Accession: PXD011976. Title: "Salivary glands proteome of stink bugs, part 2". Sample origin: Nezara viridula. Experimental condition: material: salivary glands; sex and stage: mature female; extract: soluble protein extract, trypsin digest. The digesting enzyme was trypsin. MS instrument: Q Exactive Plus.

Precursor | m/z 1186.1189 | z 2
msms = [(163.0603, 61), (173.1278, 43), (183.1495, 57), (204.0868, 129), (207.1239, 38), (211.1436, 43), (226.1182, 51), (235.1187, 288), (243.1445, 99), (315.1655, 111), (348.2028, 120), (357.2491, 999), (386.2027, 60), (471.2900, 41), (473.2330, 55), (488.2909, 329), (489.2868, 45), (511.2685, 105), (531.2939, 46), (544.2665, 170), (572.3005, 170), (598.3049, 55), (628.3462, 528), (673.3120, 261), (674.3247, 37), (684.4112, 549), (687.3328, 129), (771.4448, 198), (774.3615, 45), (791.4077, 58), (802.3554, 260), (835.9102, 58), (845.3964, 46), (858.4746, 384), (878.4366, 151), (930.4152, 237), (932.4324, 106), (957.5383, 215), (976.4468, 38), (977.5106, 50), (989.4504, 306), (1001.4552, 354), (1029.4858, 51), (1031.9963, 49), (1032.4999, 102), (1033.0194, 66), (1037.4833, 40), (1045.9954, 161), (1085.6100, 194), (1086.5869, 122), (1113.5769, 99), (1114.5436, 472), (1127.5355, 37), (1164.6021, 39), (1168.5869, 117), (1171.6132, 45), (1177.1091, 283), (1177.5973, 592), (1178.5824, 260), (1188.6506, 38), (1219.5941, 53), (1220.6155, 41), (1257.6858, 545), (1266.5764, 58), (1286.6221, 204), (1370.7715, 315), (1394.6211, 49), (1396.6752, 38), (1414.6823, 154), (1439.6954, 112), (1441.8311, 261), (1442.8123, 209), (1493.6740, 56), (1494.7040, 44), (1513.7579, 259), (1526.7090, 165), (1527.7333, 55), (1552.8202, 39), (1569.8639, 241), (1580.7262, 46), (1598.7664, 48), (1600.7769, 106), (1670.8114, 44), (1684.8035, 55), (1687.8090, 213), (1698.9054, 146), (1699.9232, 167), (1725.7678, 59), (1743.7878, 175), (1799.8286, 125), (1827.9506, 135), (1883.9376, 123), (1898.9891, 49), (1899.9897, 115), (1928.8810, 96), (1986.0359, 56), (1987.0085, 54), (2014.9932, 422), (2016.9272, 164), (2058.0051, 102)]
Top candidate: KGEASAEEQALATQVSSPVMPIK
Assignment confidence: 90%
Alternative assignments: none found
PTMs: none | Elemental formula: C101H171N27O36S | Calculated mass: 2370.2101 Da | Error: +5.6 ppm | Intensity explained: 59% | Bonds covered: 16 of 22 | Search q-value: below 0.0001 | Organism: Nezara viridula | Order not shown by the fragments: K1-E3, A12-T13, P18-V19, P21-K23
Peaks accounted for: {"183.15": "internal PI-CO", "211.14": "internal PI", "315.17": "b3", "357.25": "y3", "386.20": "b4", "473.23": "b5", "488.29": "y4", "544.27": "b6", "673.31": "b7", "684.41": "y6", "771.44": "y7", "774.36": "a8", "802.36": "b8", "858.47": "y8", "930.42": "b9", "957.54": "y9", "1001.46": "b10", "1085.61": "y10", "1114.54": "b11", "1177.11": "precursor-H2O++", "1177.60": "precursor-NH3++", "1257.69": "y12", "1286.62": "b13", "1370.77": "y13", "1396.68": "b14-H2O", "1414.68": "b14", "1513.76": "b15", "1552.82": "y15-NH3", "1569.86": "y15", "1600.78": "b16", "1687.81": "b17", "1698.91": "y16", "1699.92": "y16 isotope", "1827.95": "y17", "1883.94": "b19", "1898.99": "y18", "1986.04": "y19", "2014.99": "b20"}